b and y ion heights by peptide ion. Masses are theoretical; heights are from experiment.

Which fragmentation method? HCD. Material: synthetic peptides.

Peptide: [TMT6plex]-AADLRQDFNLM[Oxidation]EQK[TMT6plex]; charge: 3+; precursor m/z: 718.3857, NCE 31
376.276 <0.095> <y1>
378.732 <0.048> <b5++>
487.271 <1.000> <b3>
500.275 <0.524> <b7++>
504.334 <0.095> <y2>
573.809 <0.048> <b8++>
630.830 <0.095> <b9++>
633.377 <0.143> <y3>
687.372 <0.143> <b10++>
760.890 <0.048> <b11++>
780.412 <0.048> <y4>
825.411 <0.095> <b12++>
833.943 <0.952> <y11++>
1154.608 <0.095> <y7>

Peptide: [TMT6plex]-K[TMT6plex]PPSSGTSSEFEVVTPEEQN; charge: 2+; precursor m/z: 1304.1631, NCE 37
133.061 <0.050> <y1>
261.119 <0.070> <y2>
390.162 <0.040> <y3>
519.205 <0.010> <y4>
587.428 <0.810> <b1>
616.257 <0.410> <y5>
684.481 <0.030> <b2>
708.890 <0.440> <b10++>
717.305 <0.120> <y6>
782.425 <0.320> <b11++>
846.946 <1.000> <b12++>
868.566 <0.020> <b4>
896.480 <0.340> <b13++>
946.014 <0.090> <b14++>
955.598 <0.020> <b5>
996.538 <0.020> <b15++>
1012.619 <0.010> <b6>
1113.667 <0.010> <b7>
1200.699 <0.010> <b8>
1416.773 <0.020> <b10>
1692.885 <0.020> <b12>

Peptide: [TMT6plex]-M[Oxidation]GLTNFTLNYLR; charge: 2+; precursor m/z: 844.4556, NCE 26
175.119 <1.000> <y1>
288.203 <0.200> <y2>
377.206 <0.770> <b1>
434.227 <0.270> <b2>
451.266 <0.160> <y3>
547.311 <0.490> <b3>
762.402 <0.230> <b5>
779.441 <0.230> <y6>
909.470 <0.270> <b6>
926.509 <0.310> <y7>
1010.518 <0.280> <b7>
1040.552 <0.340> <y8>
1123.602 <0.300> <b8>
1141.600 <0.610> <y9>
1237.645 <0.330> <b9>
1311.706 <0.940> <y11>
1513.792 <0.440> <b11>

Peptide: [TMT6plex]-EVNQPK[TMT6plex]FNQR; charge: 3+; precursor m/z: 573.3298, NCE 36
175.119 <1.000> <y1>
303.178 <0.100> <y2>
359.213 <0.560> <b1>
417.220 <0.070> <y3>
458.281 <0.490> <b2>
509.803 <0.240> <y6++>
564.289 <0.250> <y4>
572.324 <0.730> <b3>
577.850 <0.590> <b6++>
630.854 <0.290> <y8++>
651.385 <0.220> <b7++>
680.388 <0.500> <y9++>
700.383 <0.550> <b4>
708.406 <0.310> <b8++>
772.435 <0.860> <b9++>
797.435 <0.070> <b5>
1018.600 <0.450> <y6>
1146.658 <0.080> <y7>

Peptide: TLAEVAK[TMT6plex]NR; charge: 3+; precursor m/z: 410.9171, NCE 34
175.119 <0.150> <y1>
215.139 <0.070> <b2>
359.232 <0.030> <y4++>
408.766 <0.150> <y5++>
473.288 <0.150> <y6++>
508.806 <1.000> <y7++>
565.348 <0.080> <y8++>
646.420 <0.010> <y3>

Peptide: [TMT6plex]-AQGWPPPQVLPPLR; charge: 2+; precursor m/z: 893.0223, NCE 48
175.119 <0.420> <y1>
288.203 <0.030> <y2>
301.207 <0.970> <b1>
385.256 <0.110> <y3>
429.266 <1.000> <b2>
460.290 <0.010> <y8++>
482.309 <0.580> <y4>
486.287 <0.950> <b3>
508.816 <0.010> <y9++>
595.393 <0.090> <y5>
672.367 <0.310> <b4>
694.461 <0.070> <y6>
769.419 <0.020> <b5>
822.520 <0.030> <y7>
919.572 <0.080> <y8>
1016.625 <0.070> <y9>
1113.678 <0.120> <y10>
1299.757 <0.010> <y11>

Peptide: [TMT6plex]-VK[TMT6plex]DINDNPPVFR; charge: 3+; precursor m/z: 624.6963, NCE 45
175.119 <0.530> <y1>
259.658 <0.020> <y4++>
322.187 <0.090> <y2>
329.239 <0.280> <b1>
343.752 <0.080> <b2++>
401.265 <1.000> <b3++>
421.256 <0.050> <y3>
457.807 <0.110> <b4++>
514.829 <0.140> <b5++>
518.309 <0.240> <y4>
572.342 <0.780> <b6++>
615.361 <0.700> <y5>
629.364 <0.440> <b7++>
677.890 <0.030> <b8++>
729.404 <0.600> <y6>
772.425 <0.020> <y11++>
801.523 <0.070> <b3>
844.431 <0.050> <y7>
958.474 <0.060> <y8>
1071.558 <0.150> <y9>
1143.677 <0.050> <b6>
1186.585 <0.030> <y10>
1257.720 <0.030> <b7>
1543.843 <0.010> <y11>

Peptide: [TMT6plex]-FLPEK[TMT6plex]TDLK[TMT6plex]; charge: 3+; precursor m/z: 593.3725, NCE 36
376.276 <0.130> <y1>
377.239 <0.490> <b1>
489.360 <0.500> <y2>
490.323 <0.420> <b2>
531.850 <0.180> <y5++>
537.342 <0.070> <b5++>
587.865 <0.050> <b6++>
596.371 <0.050> <y6++>
604.387 <0.090> <y3>
644.897 <0.930> <y7++>
645.379 <1.000> <b7++>
701.440 <0.330> <y8++>
705.434 <0.090> <y4>
716.418 <0.080> <b4>
1288.788 <0.060> <y7>

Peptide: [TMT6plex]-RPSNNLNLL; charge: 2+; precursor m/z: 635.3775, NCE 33
132.102 <0.020> <y1>
245.186 <0.060> <y2>
342.703 <0.010> <b4++>
386.271 <0.050> <b1>
399.725 <0.090> <b5++>
456.267 <0.140> <b6++>
513.288 <1.000> <b7++>
569.830 <0.490> <b8++>
684.399 <0.010> <b4>
798.442 <0.030> <b5>
884.484 <0.020> <y8>
911.526 <0.040> <b6>
1025.569 <0.120> <b7>
1138.653 <0.010> <b8>

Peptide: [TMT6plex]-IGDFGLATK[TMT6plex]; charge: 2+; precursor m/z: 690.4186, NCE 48
343.254 <0.290> <b1>
376.276 <0.460> <y1>
400.276 <0.150> <b2>
477.323 <0.240> <y2>
515.303 <1.000> <b3>
548.361 <0.210> <y3>
661.445 <0.070> <y4>
662.371 <0.140> <b4>
718.466 <0.100> <y5>
719.393 <0.310> <b5>
832.477 <0.120> <b6>
865.534 <0.090> <y6>
903.514 <0.050> <b7>
1037.583 <0.030> <y8>

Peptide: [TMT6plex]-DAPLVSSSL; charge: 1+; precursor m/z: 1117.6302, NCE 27
345.197 <0.280> <b1>
416.234 <0.520> <b2>
492.266 <0.020> <y5>
513.287 <0.090> <b3>
626.371 <0.520> <b4>
702.403 <0.290> <y7>
725.440 <1.000> <b5>
773.440 <0.120> <y8>
812.472 <0.420> <b6>
899.504 <0.300> <b7>
986.536 <0.290> <b8>

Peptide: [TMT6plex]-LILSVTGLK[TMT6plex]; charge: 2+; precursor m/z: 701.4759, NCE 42
343.254 <1.000> <b1>
376.276 <0.600> <y1>
456.338 <0.680> <b2>
489.360 <0.150> <y2>
546.381 <0.270> <y3>
569.422 <0.270> <b3>
647.429 <0.370> <y4>
656.454 <0.290> <b4>
746.497 <0.140> <y5>
755.523 <0.140> <b5>
833.529 <0.300> <y6>
856.570 <0.090> <b6>
913.592 <0.110> <b7>
946.613 <0.260> <y7>
1059.698 <0.110> <y8>